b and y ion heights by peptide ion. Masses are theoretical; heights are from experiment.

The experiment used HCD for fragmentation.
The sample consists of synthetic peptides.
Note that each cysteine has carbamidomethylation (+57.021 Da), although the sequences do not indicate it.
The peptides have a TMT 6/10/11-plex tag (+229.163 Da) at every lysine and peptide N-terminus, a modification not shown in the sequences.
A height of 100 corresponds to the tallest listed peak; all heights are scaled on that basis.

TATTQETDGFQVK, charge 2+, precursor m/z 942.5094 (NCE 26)
{331.218, 22} [b1]
{376.276, 64} [y1]
{402.255, 25} [b2]
{475.344, 22} [y2]
{503.303, 23} [b3]
{603.403, 18} [y3]
{732.409, 18} [b5]
{750.471, 5} [y4]
{807.493, 100} [y5]
{861.452, 26} [b6]
{922.520, 12} [y6]
{962.499, 10} [b7]
{1023.567, 25} [y7]
{1077.526, 85} [b8]
{1134.548, 7} [b9]
{1152.610, 16} [y8]
{1280.668, 11} [y9]
{1281.616, 17} [b10]
{1381.716, 15} [y10]
{1409.675, 13} [b11]
{1482.764, 13} [y11]
{1508.743, 21} [b12]
{1553.801, 11} [y12]

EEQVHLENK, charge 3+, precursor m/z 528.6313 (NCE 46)
{359.213, 15} [b1]
{376.276, 14} [y1]
{426.724, 4} [b5++]
{435.256, 2} [y5++]
{488.255, 46} [b2]
{490.319, 21} [y2]
{616.314, 100} [b3]
{619.361, 25} [y3]
{715.382, 37} [b4]
{732.445, 15} [y4]
{852.441, 3} [b5]
{869.504, 2} [y5]

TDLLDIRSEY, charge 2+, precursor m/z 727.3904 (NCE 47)
{182.081, 8} [y1]
{331.218, 12} [b1]
{398.156, 1} [y3]
{446.245, 100} [b2]
{554.257, 6} [y4]
{559.329, 41} [b3]
{667.341, 47} [y5]
{672.413, 12} [b4]
{782.368, 2} [y6]
{787.440, 45} [b5]
{900.524, 2} [b6]
{1008.536, 4} [y8]

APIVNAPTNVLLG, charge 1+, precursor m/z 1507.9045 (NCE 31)
{301.207, 34} [b1]
{398.260, 7} [b2]
{511.344, 32} [b3]
{610.413, 40} [b4]
{713.419, 8} [y7]
{724.456, 71} [b5]
{784.456, 4} [y8]
{795.493, 100} [b6]
{892.545, 3} [b7]
{993.593, 7} [b8]
{1107.636, 28} [b9]
{1206.704, 32} [b10]
{1207.704, 8} [y12]
{1319.788, 25} [b11]
{1432.873, 13} [b12]

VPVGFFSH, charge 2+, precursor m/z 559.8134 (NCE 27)
{156.077, 100} [y1]
{243.109, 60} [y2]
{329.239, 46} [b1]
{390.177, 18} [y3]
{525.360, 7} [b3]
{537.246, 1} [y4]
{582.381, 16} [b4]
{594.267, 6} [y5]
{729.450, 37} [b5]
{790.388, 28} [y7]
{876.518, 46} [b6]
{963.550, 65} [b7]

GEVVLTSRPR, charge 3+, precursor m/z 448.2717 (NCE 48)
{175.119, 18} [y1]
{258.156, 2} [y4++]
{272.172, 21} [y2]
{287.192, 15} [b1]
{308.680, 1} [y5++]
{365.222, 2} [y6++]
{414.755, 2} [y7++]
{416.234, 100} [b2]
{515.303, 39} [b3]
{614.371, 9} [b4]
{616.353, 3} [y5]
{729.437, 2} [y6]

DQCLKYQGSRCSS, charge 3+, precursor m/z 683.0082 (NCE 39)
{106.050, 7} [y1]
{193.082, 11} [y2]
{345.197, 100} [b1]
{353.113, 14} [y3]
{473.256, 32} [b2]
{509.214, 7} [y4]
{552.318, 71} [b5++]
{596.246, 7} [y5]
{633.286, 29} [b3]
{633.849, 39} [b6++]
{651.327, 32} [y9++]
{653.267, 29} [y6]
{697.879, 39} [b7++]
{707.869, 7} [y10++]
{726.389, 14} [b8++]
{746.370, 14} [b4]
{769.906, 18} [b9++]
{781.326, 14} [y7]
{787.884, 4} [y11++]
{851.914, 36} [y12++]
{944.389, 21} [y8]

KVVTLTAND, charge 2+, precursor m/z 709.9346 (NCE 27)
{248.088, 27} [y2]
{319.125, 8} [y3]
{420.173, 8} [y4]
{443.810, 30} [b4++]
{500.352, 55} [b5++]
{533.257, 2} [y5]
{550.876, 100} [b6++]
{586.394, 87} [b7++]
{587.428, 6} [b1]
{634.304, 2} [y6]
{643.416, 69} [b8++]
{686.497, 5} [b2]
{785.565, 7} [b3]
{886.613, 5} [b4]
{999.697, 7} [b5]
{1100.744, 5} [b6]
{1171.781, 4} [b7]

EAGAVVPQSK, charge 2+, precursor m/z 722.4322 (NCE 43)
{359.213, 40} [b1]
{376.276, 17} [y1]
{430.250, 18} [b2]
{463.308, 27} [y2]
{487.271, 28} [b3]
{558.308, 87} [b4]
{591.366, 7} [y3]
{657.377, 79} [b5]
{688.419, 100} [y4]
{756.445, 33} [b6]
{787.488, 12} [y5]
{886.556, 2} [y6]
{1014.615, 2} [y8]
{1085.652, 2} [y9]

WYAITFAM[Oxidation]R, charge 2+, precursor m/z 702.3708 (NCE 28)
{175.119, 69} [y1]
{322.154, 4} [y2]
{416.250, 100} [b1]
{540.260, 10} [y4]
{579.313, 45} [b2]
{641.308, 23} [y5]
{650.350, 38} [b3]
{754.392, 9} [y6]
{763.434, 45} [b4]
{825.429, 24} [y7]
{864.482, 29} [b5]
{988.492, 39} [y8]
{1011.550, 19} [b6]
{1082.587, 25} [b7]
{1229.623, 10} [b8]

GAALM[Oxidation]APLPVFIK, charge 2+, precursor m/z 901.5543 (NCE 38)
{287.192, 17} [b1]
{358.229, 42} [b2]
{376.276, 100} [y1]
{429.266, 89} [b3]
{489.360, 41} [y2]
{542.350, 85} [b4]
{636.428, 60} [y3]
{689.385, 35} [b5]
{735.497, 4} [y4]
{760.422, 31} [b6]
{832.549, 94} [y5]
{857.475, 3} [b7]
{945.633, 6} [y6]
{970.559, 16} [b8]
{1042.686, 55} [y7]
{1113.723, 18} [y8]
{1166.681, 3} [b10]
{1260.759, 1} [y9]
{1313.749, 3} [b11]
{1373.843, 1} [y10]
{1426.833, 1} [b12]

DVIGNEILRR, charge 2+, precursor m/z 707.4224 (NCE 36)
{175.119, 100} [y1]
{331.220, 3} [y2]
{345.197, 42} [b1]
{444.266, 33} [b2]
{535.327, 35} [y9++]
{557.350, 21} [b3]
{614.371, 10} [b4]
{620.367, 18} [b9++]
{728.414, 18} [b5]
{857.457, 57} [b6]
{970.541, 32} [b7]
{1069.648, 14} [y9]
{1083.625, 22} [b8]
{1239.726, 50} [b9]

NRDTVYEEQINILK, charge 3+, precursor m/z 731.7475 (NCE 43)
{250.661, 5} [b2++]
{308.174, 28} [b3++]
{344.213, 9} [b1]
{358.698, 15} [b4++]
{376.276, 100} [y1]
{408.232, 12} [b5++]
{489.360, 85} [y2]
{489.764, 23} [b6++]
{500.314, 6} [b2]
{554.285, 50} [b7++]
{602.444, 19} [y3]
{615.341, 9} [b3]
{618.807, 43} [b8++]
{682.836, 30} [b9++]
{716.389, 3} [b4]
{716.487, 25} [y4]
{739.378, 2} [b10++]
{796.399, 4} [b11++]
{815.457, 9} [b5]
{829.571, 7} [y5]
{978.521, 6} [b6]
{1107.563, 9} [b7]
{1236.606, 11} [b8]
{1364.664, 4} [b9]